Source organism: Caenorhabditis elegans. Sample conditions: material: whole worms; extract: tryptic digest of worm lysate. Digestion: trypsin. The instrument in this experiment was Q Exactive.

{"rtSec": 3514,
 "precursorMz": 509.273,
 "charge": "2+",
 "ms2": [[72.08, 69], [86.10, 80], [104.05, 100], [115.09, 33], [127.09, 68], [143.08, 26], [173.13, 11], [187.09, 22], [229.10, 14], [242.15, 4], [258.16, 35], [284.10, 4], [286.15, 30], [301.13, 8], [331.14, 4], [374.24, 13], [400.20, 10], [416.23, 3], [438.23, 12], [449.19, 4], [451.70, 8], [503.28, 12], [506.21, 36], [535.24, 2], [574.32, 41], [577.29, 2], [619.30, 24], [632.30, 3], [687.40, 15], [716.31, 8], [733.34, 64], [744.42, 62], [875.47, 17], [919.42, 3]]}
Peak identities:
374.24  y4
503.28  y5
574.32  y6
687.40  y7
744.42  y8
875.47  y9
438.23  y9++
143.08  b2
331.14  b4
115.09  a2
242.15  GLA internal
86.10  L/I immonium
104.05  M immonium
Best candidate: AAMGLAEGGLK
Match probability: 0.99
Elemental formula: C43H76N12O14S | Calculated monoisotopic mass: 1016.5325 Da | Matched intensity: 49% | Bond coverage: 6 of 10 | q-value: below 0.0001 | From protein: Succinate dehydrogenase [ubiquinone] flavoprotein subunit, mitochondrial (sdha-1, Q09508) | Protein positions: 57-67 | Taxon: Caenorhabditis elegans | Order taken from the database: G8-K11
Likely co-fragmented peptide: VWNLGNC(cam)R (2+), giving b2 286.15, b3 400.20, y3 449.19, y4 506.21, y5 619.30, y6 733.34, y7 919.42